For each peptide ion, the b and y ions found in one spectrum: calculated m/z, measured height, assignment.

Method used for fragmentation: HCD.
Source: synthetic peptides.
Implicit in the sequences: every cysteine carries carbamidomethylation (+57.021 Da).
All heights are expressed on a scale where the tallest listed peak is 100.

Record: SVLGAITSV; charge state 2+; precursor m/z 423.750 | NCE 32
118.086,77% y_1
187.108,17% b_2
205.118,100% y_2
306.166,9% y_3
428.250,1% b_5
541.334,44% b_6
642.382,17% b_7
729.414,13% b_8

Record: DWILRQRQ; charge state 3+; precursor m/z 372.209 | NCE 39
147.076,17% y_1
294.172,8% y_4++
302.114,8% b_2
303.178,12% y_2
350.714,36% y_5++
407.256,100% y_6++
431.236,21% y_3
500.296,7% y_7++
528.282,3% b_4

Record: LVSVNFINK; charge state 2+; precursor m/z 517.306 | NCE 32
147.113,3% y_1
213.160,31% b_2
261.156,24% y_2
261.158,24% y_4++
300.192,5% b_3
318.179,1% y_5++
367.713,1% y_6++
374.240,13% y_3
411.229,1% y_7++
460.764,1% y_8++
513.303,1% b_5
521.308,8% y_4
635.351,20% y_5
660.372,1% b_6
734.420,9% y_6
821.452,100% y_7
920.520,11% y_8

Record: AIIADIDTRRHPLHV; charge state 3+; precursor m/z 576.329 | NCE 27
118.086,1% y_1
185.128,16% b_2
255.145,2% y_2
298.213,3% b_3
369.250,1% b_4
465.282,1% y_4
484.277,1% b_5
508.299,5% y_8++
565.812,1% y_9++
602.341,1% y_5
622.355,6% y_10++
631.852,1% b_11++
679.868,9% y_11++
680.378,6% b_12++
715.387,47% y_12++
736.920,5% b_13++
771.929,100% y_13++
805.450,2% b_14++
828.471,2% y_14++

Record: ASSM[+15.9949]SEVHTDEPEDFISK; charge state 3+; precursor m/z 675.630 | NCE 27
147.113,9% y_1
159.076,30% b_2
234.145,15% y_2
393.144,6% b_4
418.213,36% y_7++
494.297,9% y_4
659.302,19% y_11++
773.357,7% y_13++
816.873,89% y_14++
835.420,46% y_7
890.391,37% y_15++
933.907,100% y_16++
964.462,8% y_8
977.423,33% y_17++
1079.489,20% y_9
1180.537,9% y_10

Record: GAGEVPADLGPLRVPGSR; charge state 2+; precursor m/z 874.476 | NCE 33
129.066,1% b_2
175.119,11% y_1
186.087,2% b_3
315.130,10% b_4
414.198,5% b_5
416.225,9% y_4
469.780,2% y_9++
515.294,4% y_5
526.322,100% y_10++
583.836,2% y_11++
667.881,19% y_13++
697.315,3% b_8
717.415,18% y_14++
938.553,2% y_9
1051.637,7% y_10
1233.659,1% b_13
1332.727,2% b_14
1334.754,5% y_13

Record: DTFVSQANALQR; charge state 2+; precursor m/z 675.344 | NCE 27
175.119,4% y_1
217.082,6% b_2
303.178,6% y_2
364.150,26% b_3
400.722,1% y_7++
416.262,6% y_3
444.238,3% y_8++
463.219,10% b_4
487.299,5% y_4
493.773,2% y_9++
550.251,3% b_5
567.307,4% y_10++
601.342,16% y_5
672.379,26% y_6
678.309,1% b_6
749.346,2% b_7
800.437,20% y_7
887.469,100% y_8
934.427,2% b_9
986.538,24% y_9
1047.510,1% b_10
1133.606,4% y_10

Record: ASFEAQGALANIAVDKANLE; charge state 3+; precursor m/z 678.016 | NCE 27
148.060,88% y_1
159.076,10% b_2
261.145,39% y_2
394.711,4% y_7++
435.187,14% b_4
506.225,9% b_5
574.320,10% y_5
579.312,6% y_11++
634.283,14% b_6
671.372,16% y_13++
689.346,40% y_6
762.342,20% b_8
763.912,11% y_15++
788.415,79% y_7
799.431,6% y_16++
859.452,100% y_8
875.426,23% b_9
886.452,18% b_18++
942.994,11% b_19++
946.463,14% b_10
972.536,10% y_9
1060.506,30% b_11
1086.579,7% y_10
1173.590,7% b_12

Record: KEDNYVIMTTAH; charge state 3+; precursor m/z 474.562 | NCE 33
156.077,100% y_1
215.108,1% y_4++
227.114,23% y_2
258.145,3% b_2
280.628,1% y_5++
328.162,14% y_3
373.172,3% b_3
375.177,1% b_6++
429.209,25% y_4
468.236,1% y_8++
487.215,14% b_4
560.250,23% y_5
650.278,29% b_5
673.334,16% y_6
749.346,12% b_6
772.402,1% y_7
862.430,3% b_7

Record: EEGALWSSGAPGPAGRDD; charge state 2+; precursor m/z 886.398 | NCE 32
259.092,4% b_2
316.114,7% b_3
387.151,13% b_4
405.173,1% y_3
462.194,8% y_4
500.228,8% y_11++
500.235,8% b_5
533.231,1% y_5
630.284,7% y_6
686.314,6% b_6
687.306,8% y_7
773.346,3% b_7
784.358,100% y_8
855.396,10% y_9
860.378,1% b_8
912.417,23% y_10
917.400,1% b_9
988.437,3% b_10
999.449,31% y_11
1086.481,68% y_12
1272.560,45% y_13
1385.644,11% y_14
1456.682,1% y_15
1513.703,2% y_16

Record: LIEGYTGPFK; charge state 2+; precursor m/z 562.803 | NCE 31
147.113,2% y_1
227.175,21% b_2
294.181,1% y_2
356.218,2% b_3
391.234,11% y_3
448.255,16% y_4
506.261,1% y_9++
549.303,12% y_5
712.366,5% y_6
769.388,32% y_7
898.430,100% y_8
1011.515,11% y_9

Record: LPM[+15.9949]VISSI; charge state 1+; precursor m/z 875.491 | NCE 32
132.102,1% y_1
211.144,7% b_2
219.134,1% y_2
306.166,2% y_3
358.180,27% b_3
419.250,2% y_4
457.248,100% b_4
518.318,1% y_5
570.332,29% b_5
657.364,8% b_6
665.354,1% y_6
744.396,2% b_7
762.407,10% y_7

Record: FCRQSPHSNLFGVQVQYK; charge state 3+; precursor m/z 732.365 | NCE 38
147.113,48% y_1
308.106,6% b_2
310.176,53% y_2
340.153,8% b_5++
388.679,8% b_6++
438.235,19% y_3
457.208,56% b_7++
464.207,15% b_3
500.725,47% b_8++
537.303,16% y_4
557.746,100% b_9++
592.266,17% b_4
614.288,72% b_10++
679.298,87% b_5
687.822,14% b_11++
716.333,86% b_12++
765.867,34% b_13++
821.452,26% y_7
829.896,26% b_14++
913.410,23% b_7
968.520,20% y_8
1000.442,7% b_8
1530.727,4% b_13

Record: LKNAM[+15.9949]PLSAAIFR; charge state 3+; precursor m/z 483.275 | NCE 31
175.119,7% y_1
218.139,1% y_3++
242.186,2% b_2
253.658,1% y_4++
287.655,11% b_5++
289.176,1% y_5++
322.187,9% y_2
332.692,1% y_6++
336.181,7% b_6++
356.229,1% b_3
392.723,1% b_7++
427.266,3% b_4
435.271,13% y_3
437.761,4% y_8++
471.758,1% b_9++
506.309,24% y_4
546.797,1% y_10++
574.302,28% b_5
577.346,24% y_5
664.378,100% y_6
667.866,2% y_12++
671.354,5% b_6
777.462,5% y_7
784.439,1% b_7
871.471,1% b_8
874.515,10% y_8
942.508,1% b_9
1013.545,1% b_10
1021.550,1% y_9